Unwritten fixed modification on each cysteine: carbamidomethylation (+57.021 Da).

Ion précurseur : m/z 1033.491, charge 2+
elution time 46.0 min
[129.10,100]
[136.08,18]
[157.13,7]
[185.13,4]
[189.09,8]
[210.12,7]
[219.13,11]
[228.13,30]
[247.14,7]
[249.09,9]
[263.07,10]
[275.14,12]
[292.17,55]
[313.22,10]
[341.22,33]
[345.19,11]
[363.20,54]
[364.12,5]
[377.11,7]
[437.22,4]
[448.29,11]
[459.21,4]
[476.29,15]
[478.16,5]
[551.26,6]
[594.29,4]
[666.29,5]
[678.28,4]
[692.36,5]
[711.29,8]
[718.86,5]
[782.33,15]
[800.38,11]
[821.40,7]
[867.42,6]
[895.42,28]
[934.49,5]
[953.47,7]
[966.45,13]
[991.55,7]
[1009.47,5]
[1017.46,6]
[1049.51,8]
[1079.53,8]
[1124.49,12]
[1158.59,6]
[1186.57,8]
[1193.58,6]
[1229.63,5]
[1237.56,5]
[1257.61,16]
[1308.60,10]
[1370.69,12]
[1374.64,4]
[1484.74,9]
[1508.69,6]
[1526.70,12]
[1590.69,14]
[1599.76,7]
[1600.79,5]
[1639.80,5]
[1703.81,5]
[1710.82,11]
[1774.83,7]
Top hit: YKAISEELDHALNDM(+15.99)TSI 0.80 or YKAISEELDHALNDM(+15.99)TSL 0.15
Precursor neutral mass: 2064.967 Da
Fragment matches under the best match: [(136.08, "Imm-Y"), (219.13, "y2+"), (275.14, "b2-NH3+"), (292.17, "b2+"), (313.22, "int(KAI)"), (345.19, "b3-H2O+"), (363.20, "b3+"), (364.12, "int(DM(+15.99)T)"), (377.11, "int(NDM(+15.99))"), (437.22, "int(LDHA)"), (448.29, "a4+"), (459.21, "int(ISEE)"), (476.29, "b4+"), (478.16, "int(NDM(+15.99)T)"), (678.28, "y6-H2O+"), (692.36, "b6+"), (800.38, "b14++"), (821.40, "b7+"), (934.49, "b8+"), (953.47, "y9-CH4SO+"), (1017.46, "y9+"), (1049.51, "b9+"), (1158.59, "a10+"), (1186.57, "b10+"), (1257.61, "b11+"), (1370.69, "b12+"), (1484.74, "b13+"), (1526.70, "y14-CH4SO+"), (1590.69, "y14+"), (1599.76, "b14+"), (1710.82, "y16-CH4SO+"), (1774.83, "y16+")]

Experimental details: The sample was taken from Homo sapiens. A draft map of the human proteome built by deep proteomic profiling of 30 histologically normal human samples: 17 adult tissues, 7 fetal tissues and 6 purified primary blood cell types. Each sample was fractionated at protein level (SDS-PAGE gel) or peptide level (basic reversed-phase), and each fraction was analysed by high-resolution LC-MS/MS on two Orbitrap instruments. Sample details: clinical group: histologically normal; time: fetal; material: heart; extract: basic reversed-phase peptide fractionation; method: basic reversed-phase fractionation, LTQ Orbitrap Elite; fraction: 01. Ions fragmented via HCD.